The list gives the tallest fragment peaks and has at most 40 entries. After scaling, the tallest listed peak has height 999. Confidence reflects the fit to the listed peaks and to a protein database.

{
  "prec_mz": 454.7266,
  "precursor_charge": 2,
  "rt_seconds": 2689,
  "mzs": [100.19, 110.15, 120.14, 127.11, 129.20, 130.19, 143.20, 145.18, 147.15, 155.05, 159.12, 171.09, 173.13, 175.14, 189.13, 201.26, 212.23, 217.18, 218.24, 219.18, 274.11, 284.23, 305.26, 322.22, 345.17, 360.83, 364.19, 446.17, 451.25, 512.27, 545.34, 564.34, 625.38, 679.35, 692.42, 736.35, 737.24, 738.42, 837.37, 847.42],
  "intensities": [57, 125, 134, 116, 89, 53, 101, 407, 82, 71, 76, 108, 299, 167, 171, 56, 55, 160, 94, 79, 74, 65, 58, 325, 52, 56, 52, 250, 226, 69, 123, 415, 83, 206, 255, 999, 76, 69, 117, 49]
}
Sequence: ATGDLEFR - 0.99
Molecular formula: C39H61N11O14
Theoretical neutral mass: 907.4399 Da
Cleavages seen: 7 of 7
Measured neutral mass: 907.439 Da
Explained peaks: y6 (736.35), y4 (564.34), a2 (145.18), y2 (322.22), b2 (173.13), y3 (451.25), y5 (679.35), y1 (175.14), immonium F (120.14), y7 (837.37), y6 iso1 (737.24), b2-H2O (155.05), y2-NH3 (305.26), b3-H2O (212.23), b4 (345.17)

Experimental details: Sample details: organism: Salmonella enterica serovar Typhimurium; material: cells; medium: M9CA medium with glucose. Proteolysis: trypsin. The mass spectrometer was Orbitrap Fusion Lumos. Low-resolution MS/MS; allow 0.5 m/z on fragment masses.